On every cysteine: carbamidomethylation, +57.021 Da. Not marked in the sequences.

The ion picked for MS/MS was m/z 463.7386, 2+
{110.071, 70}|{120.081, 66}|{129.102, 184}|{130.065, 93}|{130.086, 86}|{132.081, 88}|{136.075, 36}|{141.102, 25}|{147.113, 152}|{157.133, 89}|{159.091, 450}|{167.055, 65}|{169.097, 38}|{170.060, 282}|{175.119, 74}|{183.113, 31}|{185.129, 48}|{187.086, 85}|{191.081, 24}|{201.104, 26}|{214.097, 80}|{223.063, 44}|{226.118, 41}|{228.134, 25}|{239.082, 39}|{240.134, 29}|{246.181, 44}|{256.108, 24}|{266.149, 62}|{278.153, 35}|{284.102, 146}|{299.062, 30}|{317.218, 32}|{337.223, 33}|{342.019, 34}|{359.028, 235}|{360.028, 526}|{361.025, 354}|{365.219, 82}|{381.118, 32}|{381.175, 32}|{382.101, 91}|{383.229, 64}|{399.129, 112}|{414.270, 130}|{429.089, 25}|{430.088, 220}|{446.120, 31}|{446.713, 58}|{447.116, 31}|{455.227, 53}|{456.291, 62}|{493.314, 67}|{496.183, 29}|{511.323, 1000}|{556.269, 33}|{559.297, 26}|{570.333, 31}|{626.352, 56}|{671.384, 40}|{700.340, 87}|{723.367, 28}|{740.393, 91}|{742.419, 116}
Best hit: WNDPPAVK 99%
Modifications: none; Chemical formula: C43H63N11O12; Precursor error: -3.4 ppm; Backbone bonds with an ion: 7 of 7
Peak identities:
129.102  y1-H2O
130.086  y1-NH3
147.113  y1
159.091  immonium W
246.181  y2
266.149  PPA internal
284.102  b2-NH3
317.218  y3
365.219  PPAV internal
381.175  DPPA internal
399.129  b3-NH3
414.270  y4
455.227  precursor-NH3(2+)
496.183  b4-NH3
511.323  y5
626.352  y6
723.367  y7-NH3
740.393  y7

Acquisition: Species: Homo sapiens. Fragmentation was carried out by HCD.